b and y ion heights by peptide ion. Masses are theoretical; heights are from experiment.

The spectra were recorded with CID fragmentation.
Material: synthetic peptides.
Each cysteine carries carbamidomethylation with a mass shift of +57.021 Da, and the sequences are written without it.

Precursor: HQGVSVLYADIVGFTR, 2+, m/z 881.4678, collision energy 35
266.125 144 b2
276.167 24 y2
323.146 36 b3
422.215 217 b4
423.235 96 y3
442.735 12 b8 2+
480.257 253 y4
509.247 72 b5
579.325 217 y5
592.309 12 b11 2+
608.315 169 b6
692.409 915 y6
720.398 12 y13 2+
721.399 361 b7
743.888 12 b14 2+
748.909 24 y14 2+
794.412 24 b15 2+
807.436 289 y7
812.938 301 y15 2+
955.500 132 b9
1041.536 867 y9
1070.526 337 b10
1154.620 819 y10
1183.611 96 b11
1253.689 229 y11
1282.679 156 b12
1339.700 36 b13
1340.721 746 y12
1439.789 108 y13
1486.769 36 b14
1496.811 999 y14
1587.817 24 b15
1624.869 72 y15

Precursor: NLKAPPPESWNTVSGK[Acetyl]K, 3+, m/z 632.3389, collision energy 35
187.624 10 y3 2+
214.137 20 b4 2+
228.134 80 b2
231.140 40 y4 2+
262.663 30 b5 2+
311.190 40 b6 2+
317.218 50 y2
331.198 30 y6 2+
356.229 100 b3
359.716 120 b7 2+
374.240 310 y3
388.219 70 y7 2+
424.237 120 b8 2+
427.266 110 b4
461.272 400 y4
467.753 150 b9 2+
481.259 100 y8 2+
524.319 190 b5
560.340 500 y5
589.296 70 y10 2+
617.814 519 b11 2+
621.372 130 b6
661.388 270 y6
668.338 320 b12 2+
686.349 50 y12 2+
718.425 410 b7
734.875 80 y13 2+
761.388 350 b14 2+
770.394 190 y14 2+
775.431 280 y7
789.899 140 b15 2+
834.441 160 y15 2+
847.467 370 b8
874.952 999 b16 2+
890.983 40 y16 2+
934.499 150 b9
961.510 60 y8
1048.542 40 y9
1120.579 30 b10

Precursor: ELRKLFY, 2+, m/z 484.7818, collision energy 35
182.081 392 y1
320.711 36 b5 2+
329.150 428 y2
363.719 36 y5 2+
394.245 660 b6 2+
399.235 54 b3
420.261 999 y6 2+
527.330 125 b4
570.329 36 y4
640.414 321 b5
726.430 54 y5
787.482 571 b6

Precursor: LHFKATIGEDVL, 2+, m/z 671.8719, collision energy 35
231.170 10 y2
251.150 130 b2
398.219 150 b3
499.277 100 b9 2+
526.314 50 b4
532.261 50 y5
556.790 430 b10 2+
597.351 270 b5
606.325 999 b11 2+
615.330 150 y11 2+
645.345 50 y6
698.398 60 b6
746.393 20 y7
811.482 180 b7
817.430 20 y8
868.504 20 b8
945.525 80 y9
997.547 100 b9
1092.594 260 y10
1112.573 70 b10

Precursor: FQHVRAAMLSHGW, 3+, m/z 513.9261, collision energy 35
205.097 150 y1
262.119 60 y2
276.134 130 b2
334.685 30 b5 2+
370.204 50 b6 2+
399.178 30 y3
405.722 150 b7 2+
413.193 70 b3
436.708 20 y8 2+
471.242 100 b8 2+
486.210 80 y4
527.784 40 b9 2+
564.293 140 y10 2+
571.300 40 b10 2+
599.294 70 y5
632.822 669 y11 2+
639.830 50 b11 2+
668.363 999 b5
696.851 60 y12 2+
730.334 70 y6
810.437 20 b7
872.408 10 y8
1141.594 20 b10

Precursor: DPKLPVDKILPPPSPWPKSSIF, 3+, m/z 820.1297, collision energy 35
339.695 57 y6 2+
454.266 86 b4
481.261 29 y8 2+
551.319 86 b5
560.342 86 b10 2+
608.869 57 b11 2+
621.830 57 y11 2+
670.356 999 y12 2+
678.382 57 y6
726.898 143 y13 2+
749.437 114 b14 2+
765.414 143 b7
847.487 29 y15 2+
891.003 29 b16 2+
961.514 57 y8
1003.062 628 y18 2+
1006.593 57 b9
1059.604 228 y19 2+
1090.609 29 b20 2+
1119.677 228 b10
1145.599 57 y10
1147.151 57 b21 2+
1242.652 114 y11
1339.704 114 y12

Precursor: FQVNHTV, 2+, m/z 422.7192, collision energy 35
219.134 40 y2
276.134 719 b2
349.185 30 y6 2+
356.193 60 y3
364.180 140 b6 2+
375.203 120 b3
470.236 200 y4
489.246 10 b4
569.304 999 y5
626.305 50 b5
697.363 40 y6
727.352 30 b6

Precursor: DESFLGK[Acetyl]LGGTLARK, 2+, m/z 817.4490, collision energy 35
245.077 40 b2
303.214 50 y2
332.109 90 b3
351.716 20 y7 2+
374.251 70 y3
410.198 10 b7 2+
466.740 50 b8 2+
479.177 60 b4
487.335 80 y4
493.311 20 y9 2+
495.251 30 b9 2+
521.822 110 y10 2+
523.761 10 b10 2+
574.285 150 b11 2+
578.364 150 y11 2+
588.383 70 y5
592.261 60 b5
630.827 50 b12 2+
645.404 170 y6
649.283 50 b6
651.898 330 y12 2+
666.346 50 b13 2+
695.414 450 y13 2+
702.426 999 y7
744.396 80 b14 2+
759.936 849 y14 2+
932.472 140 b8
985.615 250 y9
989.494 20 b9
1042.637 969 y10
1046.515 50 b10
1147.563 90 b11
1155.721 270 y11
1260.647 20 b12
1302.789 70 y12
1331.684 30 b13
1389.821 30 y13
1487.785 240 b14

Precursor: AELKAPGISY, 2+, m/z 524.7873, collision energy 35
182.081 280 y1
201.087 270 b2
269.113 709 y2
305.682 40 b6 2+
314.171 120 b3
382.197 10 y3
390.734 60 b8 2+
424.747 80 y8 2+
434.250 280 b9 2+
439.219 20 y4
442.266 80 b4
489.269 50 y9 2+
513.303 220 b5
536.271 240 y5
607.309 90 y6
610.356 20 b6
667.377 50 b7
735.404 290 y7
780.461 999 b8
848.488 609 y8
867.493 400 b9

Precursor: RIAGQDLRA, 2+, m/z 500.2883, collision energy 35
270.192 30 b2
359.240 989 y3
455.764 70 b8 2+
641.337 999 b6
754.421 20 b7
843.468 20 y8

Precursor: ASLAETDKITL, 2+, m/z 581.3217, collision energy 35
233.150 250 y2
272.160 30 b3
343.198 60 b4
346.234 20 y3
408.709 20 b8 2+
465.251 60 b9 2+
472.240 90 b5
474.329 40 y4
502.287 130 y9 2+
515.774 999 b10 2+
545.803 50 y10 2+
573.288 460 b6
589.356 30 y5
688.315 60 b7
690.403 110 y6
816.410 90 b8
819.446 100 y7
890.483 80 y8
929.494 729 b9
1003.567 10 y9
1030.542 240 b10

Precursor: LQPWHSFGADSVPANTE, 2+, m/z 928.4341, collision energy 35
363.151 20 y3
531.241 929 y5
630.309 30 y6
662.341 20 b5
663.317 20 b12 2+
711.844 20 b13 2+
717.341 20 y7
747.362 10 b14 2+
749.373 20 b6
804.384 60 b15 2+
807.863 440 y15 2+
832.368 40 y8
854.908 190 b16 2+
871.892 20 y16 2+
896.441 180 b7
903.405 10 y9
953.463 10 b8
960.427 20 y10
1024.500 60 b9
1107.495 20 y11
1139.527 80 b10
1194.527 20 y12
1226.559 40 b11
1325.627 999 b12
1331.586 20 y13
1493.717 30 b14
1614.718 60 y15